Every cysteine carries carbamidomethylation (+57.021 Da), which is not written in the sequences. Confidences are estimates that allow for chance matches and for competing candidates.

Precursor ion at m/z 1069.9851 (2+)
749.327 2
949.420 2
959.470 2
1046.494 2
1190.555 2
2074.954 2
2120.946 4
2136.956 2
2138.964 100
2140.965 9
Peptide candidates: {"ANM(ox)LM(ox)QLDGSSPICEDIGR": "tentative"}
Precursor neutral mass: 2137.956 Da
Peak identities: 2138.964 = prec; 749.327 = y6; 949.420 = b8; 959.470 = y8; 1046.494 = y9; 1190.555 = y11

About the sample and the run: Sample organism: Phytophthora nicotianae. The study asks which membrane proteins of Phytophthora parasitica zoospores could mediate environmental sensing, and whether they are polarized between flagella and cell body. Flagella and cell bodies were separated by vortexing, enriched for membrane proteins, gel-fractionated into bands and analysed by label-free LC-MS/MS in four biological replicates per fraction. Flagella and cell bodies separated, membrane proteins enriched (Mem-PER kit), SDS-PAGE gel bands trypsin-digested, C18 desalted; nanoElute C18 Aurora column, timsTOF Pro, positive DDA-PASEF, PEAKS label-free quantification. Recorded for this sample: material: zoospore flagella membrane fraction; time: zoospore stage; medium: V8 liquid medium, then 2% water agar for 7 days, zoospores released in water; extract: membrane-enriched (Mem-PER), SDS-PAGE gel band in-gel tryptic digest. The digesting enzyme was trypsin. Spectrometer: timsTOF Pro.